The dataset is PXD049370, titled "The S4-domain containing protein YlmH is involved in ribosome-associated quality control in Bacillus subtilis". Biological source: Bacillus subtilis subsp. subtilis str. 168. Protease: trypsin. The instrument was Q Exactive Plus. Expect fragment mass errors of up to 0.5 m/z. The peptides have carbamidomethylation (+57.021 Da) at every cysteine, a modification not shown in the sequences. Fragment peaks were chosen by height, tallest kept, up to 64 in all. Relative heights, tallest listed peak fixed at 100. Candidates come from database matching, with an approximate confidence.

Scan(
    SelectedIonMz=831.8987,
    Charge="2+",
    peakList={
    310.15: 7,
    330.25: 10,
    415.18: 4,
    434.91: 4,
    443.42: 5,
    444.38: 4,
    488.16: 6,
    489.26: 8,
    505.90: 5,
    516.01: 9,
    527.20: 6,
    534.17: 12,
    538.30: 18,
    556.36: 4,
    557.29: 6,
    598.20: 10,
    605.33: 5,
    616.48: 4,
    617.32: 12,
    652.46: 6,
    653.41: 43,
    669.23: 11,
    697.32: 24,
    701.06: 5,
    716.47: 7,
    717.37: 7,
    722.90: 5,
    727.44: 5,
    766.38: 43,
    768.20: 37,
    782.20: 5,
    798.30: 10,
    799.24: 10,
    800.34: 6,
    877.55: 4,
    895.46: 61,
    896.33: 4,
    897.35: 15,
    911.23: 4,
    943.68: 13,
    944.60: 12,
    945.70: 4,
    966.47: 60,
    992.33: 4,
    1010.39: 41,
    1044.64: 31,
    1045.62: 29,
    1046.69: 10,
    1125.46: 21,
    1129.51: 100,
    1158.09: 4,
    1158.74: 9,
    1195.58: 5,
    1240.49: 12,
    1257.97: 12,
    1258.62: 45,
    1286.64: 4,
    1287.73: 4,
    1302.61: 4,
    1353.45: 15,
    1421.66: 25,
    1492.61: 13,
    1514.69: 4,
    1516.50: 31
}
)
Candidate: VAAYEYAELDDLYK
Confidence: 99%
Molecular formula: C77H111N15O26
Precursor mass error: +0.2 ppm
Matched intensity: 67%
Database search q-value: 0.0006
Protein's organism: Bacillus subtilis
Termini: one end was not made by the enzyme
Order not fixed by the main ion series: V1-A2
Ion assignments: 310.15: y2 | 534.17: b5 | 538.30: y4 | 556.36: y9-H2O(2+) | 653.41: y5 | 669.23: a6 | 697.32: b6 | 766.38: y6 | 768.20: b7 | 895.46: y7 | 896.33: y7 iso1 | 897.35: b8 | 966.47: y8 | 992.33: b9-H2O | 1010.39: b9 | 1125.46: b10 | 1129.51: y9 | 1240.49: b11 | 1258.62: y10 | 1353.45: b12 | 1421.66: y11 | 1492.61: y12 | 1516.50: b13